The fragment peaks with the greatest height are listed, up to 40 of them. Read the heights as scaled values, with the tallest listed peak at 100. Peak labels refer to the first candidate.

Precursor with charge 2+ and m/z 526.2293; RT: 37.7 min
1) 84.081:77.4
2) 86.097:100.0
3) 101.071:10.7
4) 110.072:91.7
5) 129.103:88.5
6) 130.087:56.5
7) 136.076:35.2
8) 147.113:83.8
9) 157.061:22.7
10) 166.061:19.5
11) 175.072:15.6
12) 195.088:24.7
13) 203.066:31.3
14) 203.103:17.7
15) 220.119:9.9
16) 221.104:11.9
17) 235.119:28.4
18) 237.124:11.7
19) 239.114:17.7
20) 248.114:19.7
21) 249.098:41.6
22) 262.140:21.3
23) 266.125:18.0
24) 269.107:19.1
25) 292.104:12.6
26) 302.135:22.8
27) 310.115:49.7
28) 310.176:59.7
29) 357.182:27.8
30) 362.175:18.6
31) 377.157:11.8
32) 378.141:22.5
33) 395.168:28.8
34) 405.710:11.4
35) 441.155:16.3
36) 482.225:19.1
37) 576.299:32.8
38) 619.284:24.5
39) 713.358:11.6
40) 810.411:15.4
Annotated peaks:
| m/z | ion |
|---|---|
| 110.072 | imm(H) |
| 129.103 | y1-H2O |
| 147.113 | y1 |
| 84.081 | imm(K-NH3) |
| 310.176 | y2 |
| 130.087 | y1-NH3 |
| 310.115 | int. HGD |
| 136.076 | imm(Y) |
| 203.066 | b2 |
| 619.284 | y5 |
| 302.135 | b3 |
| 482.225 | y4 |
| 441.155 | int. MHGD |
| 175.072 | a2 |
Peptide matches:
- SDVMHGDYK	99%
Mods: none; Chemical formula: C44H66N12O16S; Precursor mass error: +0.0 ppm; Matched intensity: 53%; Bond coverage: 6 of 8; Precursor neutral mass: 1050.444 Da

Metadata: Biological source: Staphylococcus aureus. Recorded for this sample: strain: SA191REV (sequence type 239); material: cells; medium: LB. Enzyme: trypsin. The measurements were made on Q Exactive HF.